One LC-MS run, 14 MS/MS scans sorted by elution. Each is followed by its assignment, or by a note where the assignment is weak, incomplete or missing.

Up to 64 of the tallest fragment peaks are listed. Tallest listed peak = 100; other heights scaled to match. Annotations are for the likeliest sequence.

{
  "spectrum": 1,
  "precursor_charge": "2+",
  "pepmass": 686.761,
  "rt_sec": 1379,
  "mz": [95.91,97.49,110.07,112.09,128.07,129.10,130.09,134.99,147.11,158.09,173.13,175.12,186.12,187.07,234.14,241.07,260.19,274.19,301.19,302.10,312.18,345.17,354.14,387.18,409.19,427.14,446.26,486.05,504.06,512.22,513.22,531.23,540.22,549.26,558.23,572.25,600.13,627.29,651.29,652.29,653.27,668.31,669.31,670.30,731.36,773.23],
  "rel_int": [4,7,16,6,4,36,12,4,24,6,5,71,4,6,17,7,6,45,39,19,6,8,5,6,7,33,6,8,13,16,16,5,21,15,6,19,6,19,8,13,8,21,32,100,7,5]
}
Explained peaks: none
What it could be: no confident match

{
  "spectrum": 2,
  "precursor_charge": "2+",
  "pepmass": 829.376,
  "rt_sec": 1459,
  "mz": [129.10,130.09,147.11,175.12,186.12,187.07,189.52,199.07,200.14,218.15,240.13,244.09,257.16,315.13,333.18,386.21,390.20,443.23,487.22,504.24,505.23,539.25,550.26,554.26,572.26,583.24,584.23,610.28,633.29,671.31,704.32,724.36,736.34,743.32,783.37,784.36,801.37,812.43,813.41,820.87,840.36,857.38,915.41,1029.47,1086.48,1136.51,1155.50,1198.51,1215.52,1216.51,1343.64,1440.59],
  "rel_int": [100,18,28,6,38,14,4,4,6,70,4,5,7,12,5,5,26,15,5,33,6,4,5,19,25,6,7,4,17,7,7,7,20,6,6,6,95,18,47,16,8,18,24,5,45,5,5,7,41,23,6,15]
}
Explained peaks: 147.11 -> y1 +K | 218.15 -> y2 +A | 333.18 -> y3 +D | 390.20 -> y4 +G | 504.24 -> y5 +N | 633.29 -> y6 +E | 704.32 -> y7 +A | 801.37 -> y8 +P | 915.41 -> y9 +N | 1029.47 -> y10 +N | 1086.48 -> y11 +G | 1215.52 -> y12 +E | 1343.64 -> y13 +K | 736.34 -> y15++ +AG | 187.07 -> b2 +AD | 315.13 -> b4 +AG | 443.23 -> b5 +K | 572.26 -> b6 +E | 743.32 -> b8 +GN | 857.38 -> b9 +N | 1440.59 -> b15 | 129.10 -> y1-H2O | 130.09 -> y1-NH3 | 200.14 -> y2-H2O | 487.22 -> y5-NH3 | 783.37 -> y8-H2O | 1198.51 -> y12-NH3 | 554.26 -> b6-H2O | 840.36 -> b9-NH3 | 186.12 -> internal-GK | 244.09 -> internal-EN | 257.16 -> internal-AGK | 584.23 -> internal-PAENGD
What it could be:
1) ADAGKEGNNPAENGDAK 0.99

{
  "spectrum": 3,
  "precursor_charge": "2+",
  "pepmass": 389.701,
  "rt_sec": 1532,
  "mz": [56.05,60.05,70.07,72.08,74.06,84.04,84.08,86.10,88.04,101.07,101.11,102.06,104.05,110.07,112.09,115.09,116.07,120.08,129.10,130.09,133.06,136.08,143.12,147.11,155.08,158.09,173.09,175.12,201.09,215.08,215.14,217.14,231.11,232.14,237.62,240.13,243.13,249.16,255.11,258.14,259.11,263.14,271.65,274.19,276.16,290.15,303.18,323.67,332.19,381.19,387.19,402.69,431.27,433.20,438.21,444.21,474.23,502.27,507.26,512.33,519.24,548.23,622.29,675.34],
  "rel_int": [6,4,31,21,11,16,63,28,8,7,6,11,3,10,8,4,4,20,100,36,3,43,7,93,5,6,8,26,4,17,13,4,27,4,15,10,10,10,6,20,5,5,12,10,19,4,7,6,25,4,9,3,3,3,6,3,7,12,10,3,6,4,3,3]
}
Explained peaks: none
What it could be: unidentified

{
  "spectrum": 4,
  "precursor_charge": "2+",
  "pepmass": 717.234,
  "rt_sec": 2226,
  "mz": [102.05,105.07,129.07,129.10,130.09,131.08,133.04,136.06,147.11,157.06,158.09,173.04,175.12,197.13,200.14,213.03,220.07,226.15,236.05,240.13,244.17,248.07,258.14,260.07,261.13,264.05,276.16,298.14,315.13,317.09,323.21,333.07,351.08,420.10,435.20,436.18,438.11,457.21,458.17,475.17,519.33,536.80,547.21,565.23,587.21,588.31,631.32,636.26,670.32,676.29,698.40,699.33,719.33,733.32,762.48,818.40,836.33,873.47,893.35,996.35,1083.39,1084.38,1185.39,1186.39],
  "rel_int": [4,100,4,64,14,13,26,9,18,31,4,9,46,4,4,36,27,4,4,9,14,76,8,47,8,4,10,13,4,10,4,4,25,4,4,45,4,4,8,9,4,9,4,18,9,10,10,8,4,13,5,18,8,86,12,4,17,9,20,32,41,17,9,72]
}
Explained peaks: none
What it could be: no confident match

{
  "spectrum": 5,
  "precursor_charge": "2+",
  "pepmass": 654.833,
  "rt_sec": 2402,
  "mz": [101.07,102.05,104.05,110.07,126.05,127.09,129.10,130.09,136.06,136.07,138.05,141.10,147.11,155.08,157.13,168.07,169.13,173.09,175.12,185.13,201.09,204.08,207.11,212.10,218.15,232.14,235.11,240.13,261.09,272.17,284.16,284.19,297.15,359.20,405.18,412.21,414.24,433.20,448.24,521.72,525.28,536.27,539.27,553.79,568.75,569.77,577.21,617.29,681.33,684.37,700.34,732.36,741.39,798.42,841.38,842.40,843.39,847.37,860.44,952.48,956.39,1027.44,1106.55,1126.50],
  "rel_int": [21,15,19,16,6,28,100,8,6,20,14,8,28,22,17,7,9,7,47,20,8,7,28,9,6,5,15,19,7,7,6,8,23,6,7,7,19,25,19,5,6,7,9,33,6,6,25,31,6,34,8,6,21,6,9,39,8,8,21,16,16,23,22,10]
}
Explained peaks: none
What it could be: no peptide assigned

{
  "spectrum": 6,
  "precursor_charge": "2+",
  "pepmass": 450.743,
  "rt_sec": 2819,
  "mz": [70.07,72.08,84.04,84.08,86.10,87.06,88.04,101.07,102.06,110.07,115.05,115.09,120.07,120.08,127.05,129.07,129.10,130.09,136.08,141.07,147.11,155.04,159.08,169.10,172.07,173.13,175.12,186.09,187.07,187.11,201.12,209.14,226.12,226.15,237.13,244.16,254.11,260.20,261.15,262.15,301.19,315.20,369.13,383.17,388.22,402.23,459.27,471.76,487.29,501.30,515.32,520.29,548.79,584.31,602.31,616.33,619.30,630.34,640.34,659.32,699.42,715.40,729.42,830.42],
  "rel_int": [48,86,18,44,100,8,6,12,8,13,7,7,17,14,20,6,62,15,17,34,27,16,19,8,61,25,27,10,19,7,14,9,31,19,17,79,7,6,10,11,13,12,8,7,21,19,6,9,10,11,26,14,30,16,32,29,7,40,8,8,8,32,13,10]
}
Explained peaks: 147.11 -> y1 +K | 244.16 -> y2 +P | 315.20 -> y3 +A | 402.23 -> y4 +S | 515.32 -> y5 +I | 630.34 -> y6 +D | 729.42 -> y7 +V | 172.07 -> b2 +GN | 129.10 -> y1-H2O | 130.09 -> y1-NH3 | 226.15 -> y2-H2O | 155.04 -> b2-NH3 | 254.11 -> b3-NH3 | 141.07 -> internal-SA-H2O | 159.08 -> internal-SA | 169.10 -> internal-AP | 173.13 -> internal-IS-CO | 201.12 -> internal-IS | 70.07 -> imm. P | 72.08 -> imm. V | 84.08 -> imm. K-NH3 | 86.10 -> imm. L/I | 87.06 -> imm. N | 88.04 -> imm. D
What it could be:
1) GNVDISAPK 0.99

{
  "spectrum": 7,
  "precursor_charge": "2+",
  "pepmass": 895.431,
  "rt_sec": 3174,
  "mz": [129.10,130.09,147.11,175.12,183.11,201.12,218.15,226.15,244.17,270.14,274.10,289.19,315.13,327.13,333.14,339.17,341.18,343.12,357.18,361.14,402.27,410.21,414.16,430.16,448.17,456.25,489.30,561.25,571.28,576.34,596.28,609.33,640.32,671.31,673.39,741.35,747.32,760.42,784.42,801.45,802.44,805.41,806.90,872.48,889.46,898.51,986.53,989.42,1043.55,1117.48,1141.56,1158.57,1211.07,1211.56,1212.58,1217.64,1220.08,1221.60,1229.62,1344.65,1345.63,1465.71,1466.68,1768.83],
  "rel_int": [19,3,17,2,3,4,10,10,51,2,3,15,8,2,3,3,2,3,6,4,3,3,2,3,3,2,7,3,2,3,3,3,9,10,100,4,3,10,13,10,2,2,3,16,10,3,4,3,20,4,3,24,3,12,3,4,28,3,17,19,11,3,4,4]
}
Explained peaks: none
What it could be: none found

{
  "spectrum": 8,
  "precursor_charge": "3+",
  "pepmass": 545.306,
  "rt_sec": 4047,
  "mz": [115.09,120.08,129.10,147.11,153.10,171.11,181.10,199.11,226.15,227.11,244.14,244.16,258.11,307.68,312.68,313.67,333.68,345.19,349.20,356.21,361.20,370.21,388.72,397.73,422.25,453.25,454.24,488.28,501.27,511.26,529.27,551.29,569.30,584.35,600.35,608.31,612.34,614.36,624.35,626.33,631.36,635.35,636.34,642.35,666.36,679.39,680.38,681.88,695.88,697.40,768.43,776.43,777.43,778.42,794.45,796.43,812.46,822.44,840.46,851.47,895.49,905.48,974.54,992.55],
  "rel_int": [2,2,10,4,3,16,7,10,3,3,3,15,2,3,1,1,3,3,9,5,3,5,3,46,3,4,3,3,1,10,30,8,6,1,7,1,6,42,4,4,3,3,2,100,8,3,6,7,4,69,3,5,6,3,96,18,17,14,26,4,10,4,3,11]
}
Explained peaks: 147.11 -> y1 +K | 244.16 -> y2 +P | 600.35 -> y5 +ARE | 697.40 -> y6 +P | 349.20 -> y6++ | 794.45 -> y7 +P | 397.73 -> y7++ | 895.49 -> y8 +T | 992.55 -> y9 +P | 244.14 -> b2 +SR | 345.19 -> b3 +T | 529.27 -> b5 +PS | 642.35 -> b6 +L | 370.21 -> b7++ +P | 840.46 -> b8 +T | 631.36 -> b12++ | 695.88 -> b13++ +E | 129.10 -> y1-H2O | 226.15 -> y2-H2O | 679.39 -> y6-H2O | 680.38 -> y6-NH3 | 776.43 -> y7-H2O | 777.43 -> y7-NH3 | 388.72 -> y7-H2O++ | 974.54 -> y9-H2O | 227.11 -> b2-NH3 | 511.26 -> b5-H2O | 624.35 -> b6-H2O | 312.68 -> b6-H2O++ | 361.20 -> b7-H2O++ | 822.44 -> b8-H2O | 501.27 -> a5 | 614.36 -> a6 | 812.46 -> a8 | 171.11 -> internal-TP-CO | 181.10 -> internal-TP-H2O | 199.11 -> internal-TP | 422.25 -> internal-PPAR | 454.24 -> internal-PARE | 551.29 -> internal-PPARE
What it could be:
1) SRTPSLPTPPAREPK 0.99
Protein match: Microtubule-associated protein tau (MAPT, P57786)
Position in protein: 228-242

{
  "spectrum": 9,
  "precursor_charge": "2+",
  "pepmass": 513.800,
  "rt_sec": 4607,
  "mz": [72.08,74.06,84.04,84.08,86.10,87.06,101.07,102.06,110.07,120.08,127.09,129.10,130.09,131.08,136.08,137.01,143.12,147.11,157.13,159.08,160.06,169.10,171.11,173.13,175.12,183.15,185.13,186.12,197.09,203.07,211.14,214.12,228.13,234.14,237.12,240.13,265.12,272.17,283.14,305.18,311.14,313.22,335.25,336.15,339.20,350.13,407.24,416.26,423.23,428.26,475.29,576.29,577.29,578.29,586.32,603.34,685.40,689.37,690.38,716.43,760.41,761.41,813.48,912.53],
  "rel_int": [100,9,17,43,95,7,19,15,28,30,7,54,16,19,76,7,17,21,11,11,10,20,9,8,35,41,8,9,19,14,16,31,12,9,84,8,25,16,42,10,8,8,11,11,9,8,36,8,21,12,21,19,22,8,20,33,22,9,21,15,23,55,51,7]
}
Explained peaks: 147.11 -> y1 +K | 234.14 -> y2 +S | 305.18 -> y3 +A | 475.29 -> y5 +GL | 603.34 -> y6 +Q | 716.43 -> y7 +I | 813.48 -> y8 +P | 407.24 -> y8++ | 214.12 -> b2 +VN | 129.10 -> y1-H2O | 130.09 -> y1-NH3 | 586.32 -> y6-NH3 | 197.09 -> b2-NH3 | 186.12 -> a2 | 339.20 -> internal-PIQ | 72.08 -> imm. V | 84.04 -> imm. Q-NH3 | 84.08 -> imm. K-NH3 | 86.10 -> imm. L/I | 87.06 -> imm. N | 101.07 -> imm. Q
What it could be:
1) VNPIQGLASK 0.98
Protein match: Cytochrome c oxidase subunit 4 (COX4I1, F7HCZ5)
Position in protein: 150-159

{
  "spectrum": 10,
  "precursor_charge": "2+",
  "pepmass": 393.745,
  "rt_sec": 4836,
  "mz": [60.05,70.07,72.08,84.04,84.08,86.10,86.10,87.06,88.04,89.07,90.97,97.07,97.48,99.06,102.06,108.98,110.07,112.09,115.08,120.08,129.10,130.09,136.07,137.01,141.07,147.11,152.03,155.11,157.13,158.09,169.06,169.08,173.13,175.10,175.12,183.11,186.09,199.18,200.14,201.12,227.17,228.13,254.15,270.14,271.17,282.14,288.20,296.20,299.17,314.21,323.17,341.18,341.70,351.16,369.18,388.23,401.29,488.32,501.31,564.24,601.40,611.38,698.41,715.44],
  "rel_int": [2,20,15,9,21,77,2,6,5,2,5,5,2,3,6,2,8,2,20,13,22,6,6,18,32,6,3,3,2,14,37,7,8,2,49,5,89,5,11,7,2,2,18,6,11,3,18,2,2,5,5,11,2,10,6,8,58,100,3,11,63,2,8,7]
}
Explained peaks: 175.12 -> y1 +R | 288.20 -> y2 +L | 401.29 -> y3 +L | 488.32 -> y4 +S | 601.40 -> y5 +L | 715.44 -> y6 +N | 186.09 -> b2 +AN | 299.17 -> b3 +L | 698.41 -> y6-NH3 | 169.06 -> b2-NH3 | 282.14 -> b3-NH3 | 369.18 -> b4-NH3 | 158.09 -> a2 | 271.17 -> a3 | 173.13 -> internal-LS-CO | 183.11 -> internal-LS-H2O | 199.18 -> internal-LL-CO | 200.14 -> internal-NL-CO | 201.12 -> internal-LS | 227.17 -> internal-LL | 228.13 -> internal-NL | 296.20 -> internal-LSL-H2O | 314.21 -> internal-LSL | 60.05 -> imm. S | 86.10 -> imm. L/I | 87.06 -> imm. N | 112.09 -> imm. R-NH3
What it could be:
1) ANLSLLR 0.95

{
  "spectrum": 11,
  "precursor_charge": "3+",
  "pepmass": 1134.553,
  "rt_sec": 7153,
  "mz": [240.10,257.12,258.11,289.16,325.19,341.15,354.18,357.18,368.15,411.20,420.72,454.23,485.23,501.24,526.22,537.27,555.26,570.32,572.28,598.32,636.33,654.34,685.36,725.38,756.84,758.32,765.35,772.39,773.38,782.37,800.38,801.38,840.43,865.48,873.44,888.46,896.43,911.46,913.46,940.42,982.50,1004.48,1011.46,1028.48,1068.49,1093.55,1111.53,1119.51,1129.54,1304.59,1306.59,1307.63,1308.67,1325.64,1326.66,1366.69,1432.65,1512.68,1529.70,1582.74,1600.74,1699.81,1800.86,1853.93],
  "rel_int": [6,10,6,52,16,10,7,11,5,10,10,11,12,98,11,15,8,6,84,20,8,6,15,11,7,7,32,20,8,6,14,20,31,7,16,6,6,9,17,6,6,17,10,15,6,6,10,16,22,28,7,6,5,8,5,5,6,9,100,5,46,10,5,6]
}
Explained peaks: none
What it could be: no peptide assigned

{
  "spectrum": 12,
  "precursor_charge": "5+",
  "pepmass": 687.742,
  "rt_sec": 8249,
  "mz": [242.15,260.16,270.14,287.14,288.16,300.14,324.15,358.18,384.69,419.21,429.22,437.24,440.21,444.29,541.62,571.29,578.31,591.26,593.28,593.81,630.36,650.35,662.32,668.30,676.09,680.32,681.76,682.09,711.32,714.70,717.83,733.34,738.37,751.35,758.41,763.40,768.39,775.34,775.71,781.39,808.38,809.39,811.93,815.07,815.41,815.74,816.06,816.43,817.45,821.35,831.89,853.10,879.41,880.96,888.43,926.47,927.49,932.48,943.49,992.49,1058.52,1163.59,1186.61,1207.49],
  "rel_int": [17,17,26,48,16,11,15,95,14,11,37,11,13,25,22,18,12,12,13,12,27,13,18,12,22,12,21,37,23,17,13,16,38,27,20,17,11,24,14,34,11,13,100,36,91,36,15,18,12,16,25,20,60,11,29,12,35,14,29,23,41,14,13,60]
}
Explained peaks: 444.29 -> y4 | 630.36 -> y6 +GE | 758.41 -> y8 +GA | 943.49 -> y10 +QG | 1058.52 -> y11 +D | 1186.61 -> y12 +K | 593.81 -> y12++ | 650.35 -> y13++ +I | 763.40 -> y15++ +PE | 811.93 -> y16++ +P | 541.62 -> y16+++ | 714.70 -> y21+++ | 738.37 -> y22+++ +A | 781.39 -> y23+++ +E | 815.07 -> y24+++ +T | 593.28 -> b5 | 680.32 -> b6 +S | 751.35 -> b7 +A | 879.41 -> b8 +Q | 440.21 -> b8++ | 992.49 -> b9 +L | 926.47 -> y10-NH3 | 733.34 -> b7-H2O | 717.83 -> b14-NH3++ | 437.24 -> internal-PPEI
What it could be:
1) APHWTSAQLTEASAHSHPPEIKDQGGAGEGLVR 0.99

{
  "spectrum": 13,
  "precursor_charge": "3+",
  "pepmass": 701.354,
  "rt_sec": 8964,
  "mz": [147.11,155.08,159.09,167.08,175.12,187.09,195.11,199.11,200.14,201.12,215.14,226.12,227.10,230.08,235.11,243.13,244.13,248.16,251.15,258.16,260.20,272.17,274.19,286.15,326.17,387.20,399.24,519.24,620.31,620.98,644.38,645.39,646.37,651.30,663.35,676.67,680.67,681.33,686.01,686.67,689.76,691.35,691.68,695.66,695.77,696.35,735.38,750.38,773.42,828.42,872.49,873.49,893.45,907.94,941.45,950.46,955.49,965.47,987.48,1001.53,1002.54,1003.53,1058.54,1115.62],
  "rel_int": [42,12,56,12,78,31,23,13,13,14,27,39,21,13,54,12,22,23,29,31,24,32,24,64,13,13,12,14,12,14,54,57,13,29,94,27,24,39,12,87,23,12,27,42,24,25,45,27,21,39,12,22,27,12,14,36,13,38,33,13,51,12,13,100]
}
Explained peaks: none
What it could be: no reliable match

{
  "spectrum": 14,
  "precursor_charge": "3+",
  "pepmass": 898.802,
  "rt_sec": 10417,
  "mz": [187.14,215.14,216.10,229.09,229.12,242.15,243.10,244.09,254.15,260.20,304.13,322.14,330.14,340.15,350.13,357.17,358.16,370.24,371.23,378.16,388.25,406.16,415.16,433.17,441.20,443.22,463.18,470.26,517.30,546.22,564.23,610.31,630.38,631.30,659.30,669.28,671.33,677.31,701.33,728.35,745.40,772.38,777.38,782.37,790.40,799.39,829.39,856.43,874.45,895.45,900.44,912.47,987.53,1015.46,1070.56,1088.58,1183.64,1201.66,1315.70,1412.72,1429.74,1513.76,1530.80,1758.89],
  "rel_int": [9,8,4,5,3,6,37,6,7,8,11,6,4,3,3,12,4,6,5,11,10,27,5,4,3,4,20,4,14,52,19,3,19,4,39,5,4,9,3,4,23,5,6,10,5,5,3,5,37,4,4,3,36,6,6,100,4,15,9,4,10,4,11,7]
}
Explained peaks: none
What it could be: no peptide assigned

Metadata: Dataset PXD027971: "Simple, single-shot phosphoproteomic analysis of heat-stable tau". The study covers Macaca mulatta and Rattus norvegicus. The sample: material: dorsolateral prefrontal cortex; time: 25.3 years of age; age group: aged; extract: heat-stable fraction, total lysate (unenriched). enzyme=trypsin. The spectra were recorded on Q Exactive.